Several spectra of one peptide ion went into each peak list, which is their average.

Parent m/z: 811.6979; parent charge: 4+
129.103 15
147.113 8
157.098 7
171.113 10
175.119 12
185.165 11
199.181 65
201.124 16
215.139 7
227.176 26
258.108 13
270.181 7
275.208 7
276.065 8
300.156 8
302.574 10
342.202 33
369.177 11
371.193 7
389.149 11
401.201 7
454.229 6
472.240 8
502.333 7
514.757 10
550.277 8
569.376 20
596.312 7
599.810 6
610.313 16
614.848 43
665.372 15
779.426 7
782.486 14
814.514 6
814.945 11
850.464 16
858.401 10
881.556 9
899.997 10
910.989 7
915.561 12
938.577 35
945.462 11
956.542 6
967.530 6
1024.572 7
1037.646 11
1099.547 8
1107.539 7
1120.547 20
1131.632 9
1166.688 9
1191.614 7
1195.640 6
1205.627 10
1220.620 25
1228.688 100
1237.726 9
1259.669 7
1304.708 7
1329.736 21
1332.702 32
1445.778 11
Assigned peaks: 147.113: y1, 275.208: y2, 502.333: y4, 814.514: y7, 915.561: y8, 1131.632: y10, 1228.688: y11, 614.848: y11^2+, 1329.736: y12, 665.372: y12^2+, 779.426: y14^2+, 814.945: y15^2+, 850.464: y16^2+, 899.997: y17^2+, 956.542: y18^2+, 1195.640: y22^2+, 1259.669: y23^2+, 227.176: b2, 342.202: b3, 1120.547: b10, 1332.702: b12, 1445.778: b13, 129.103: y1-H2O, 199.181: a2, 1304.708: a12, 171.113: internal VA, 201.124: internal LS, 215.139: internal LT, 258.108: internal AAD, 300.156: internal ADL, 371.193: internal AADL, 401.201: internal ADLT
Best hit: IIDLSAIQDEVILVAADLTPSETAQLNLKK and a sodium ion in place of a proton (+21.982 Da), position not fixed by the fragments
How sure: high, 99%
Protein: Phosphoenolpyruvate-protein phosphotransferase (ptsI, P08839); Position in protein: 146-175; Organism: Escherichia coli

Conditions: Species: Escherichia coli. Fragmentation mode: HCD.